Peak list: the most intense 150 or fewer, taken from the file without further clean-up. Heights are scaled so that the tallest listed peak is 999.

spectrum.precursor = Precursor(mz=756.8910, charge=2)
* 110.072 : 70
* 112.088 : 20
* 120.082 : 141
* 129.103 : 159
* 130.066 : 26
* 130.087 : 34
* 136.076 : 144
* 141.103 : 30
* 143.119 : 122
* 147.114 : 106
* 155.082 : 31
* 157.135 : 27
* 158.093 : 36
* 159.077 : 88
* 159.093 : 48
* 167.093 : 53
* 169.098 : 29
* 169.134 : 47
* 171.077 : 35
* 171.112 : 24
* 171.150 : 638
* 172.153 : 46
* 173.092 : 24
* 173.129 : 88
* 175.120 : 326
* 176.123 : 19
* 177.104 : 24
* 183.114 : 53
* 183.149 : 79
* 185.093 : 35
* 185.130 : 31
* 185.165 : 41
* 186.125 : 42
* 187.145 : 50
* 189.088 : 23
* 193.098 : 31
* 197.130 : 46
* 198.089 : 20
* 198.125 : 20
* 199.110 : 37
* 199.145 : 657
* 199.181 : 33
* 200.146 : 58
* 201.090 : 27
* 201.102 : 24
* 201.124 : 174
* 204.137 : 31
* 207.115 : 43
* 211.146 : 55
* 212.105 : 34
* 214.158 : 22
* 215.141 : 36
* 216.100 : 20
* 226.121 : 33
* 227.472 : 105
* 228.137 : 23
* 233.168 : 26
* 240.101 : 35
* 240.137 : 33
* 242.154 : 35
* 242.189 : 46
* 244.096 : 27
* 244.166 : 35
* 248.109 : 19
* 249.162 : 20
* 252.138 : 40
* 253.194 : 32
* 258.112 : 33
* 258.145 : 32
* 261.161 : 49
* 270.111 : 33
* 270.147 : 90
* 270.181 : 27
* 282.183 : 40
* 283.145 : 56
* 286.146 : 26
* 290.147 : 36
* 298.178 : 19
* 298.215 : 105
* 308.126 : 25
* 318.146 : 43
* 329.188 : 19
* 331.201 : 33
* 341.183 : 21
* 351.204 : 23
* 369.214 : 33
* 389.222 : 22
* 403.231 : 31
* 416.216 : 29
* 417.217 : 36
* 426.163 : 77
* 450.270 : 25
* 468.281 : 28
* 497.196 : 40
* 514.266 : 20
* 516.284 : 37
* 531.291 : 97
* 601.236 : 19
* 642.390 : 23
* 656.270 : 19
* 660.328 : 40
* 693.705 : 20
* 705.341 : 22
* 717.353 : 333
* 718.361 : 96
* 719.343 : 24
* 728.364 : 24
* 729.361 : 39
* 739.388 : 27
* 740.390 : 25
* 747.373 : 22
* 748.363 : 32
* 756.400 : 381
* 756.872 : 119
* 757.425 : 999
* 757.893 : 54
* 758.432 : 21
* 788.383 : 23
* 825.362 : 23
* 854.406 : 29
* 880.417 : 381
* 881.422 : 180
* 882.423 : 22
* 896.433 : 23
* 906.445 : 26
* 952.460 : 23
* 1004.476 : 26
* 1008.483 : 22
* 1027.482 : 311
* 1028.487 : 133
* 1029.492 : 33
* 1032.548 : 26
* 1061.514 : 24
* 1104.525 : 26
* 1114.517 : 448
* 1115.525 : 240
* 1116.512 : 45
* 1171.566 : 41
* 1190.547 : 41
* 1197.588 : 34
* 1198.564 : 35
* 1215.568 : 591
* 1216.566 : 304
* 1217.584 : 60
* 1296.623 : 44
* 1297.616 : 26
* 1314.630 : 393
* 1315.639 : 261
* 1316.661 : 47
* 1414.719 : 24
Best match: VVVTSFYGEQIDR
Probability correct: 99%
Molecular formula: C68H105N17O22
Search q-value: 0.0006
Observed mass: 1511.767 Da
Order taken from the database: none
Identified fragments: imm(R-NH3) (112.088); imm(F) (120.082); imm(Y) (136.076); y1-NH3 (158.093); int. TS-H2O (171.077); a2 (171.150); a2 isotope (172.153); int. VT-CO (173.129); y1 (175.120); y1 isotope (176.123); int. VT-H2O (183.114); int. TS (189.088); b2 (199.145); b2 isotope (200.146); int. VT (201.124); y2 (290.147); b3 (298.215); y3 (403.231); b5-H2O (468.281); y4-NH3 (514.266); y4 (531.291); y5 (660.328); y6 (717.353); y6 isotope (718.361); y7 (880.417); y7 isotope (881.422); y7 2nd isotope (882.423); y8 (1027.482); y8 isotope (1028.487); y8 2nd isotope (1029.492); y9 (1114.517); y9 isotope (1115.525); y10 (1215.568); y10 isotope (1216.566); y11-H2O (1296.623); y11-H2O isotope (1297.616); y11 (1314.630); y11 isotope (1315.639)

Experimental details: The digest was prepared with trypsin. Which instrument and fragmentation? Q Exactive HF and HCD.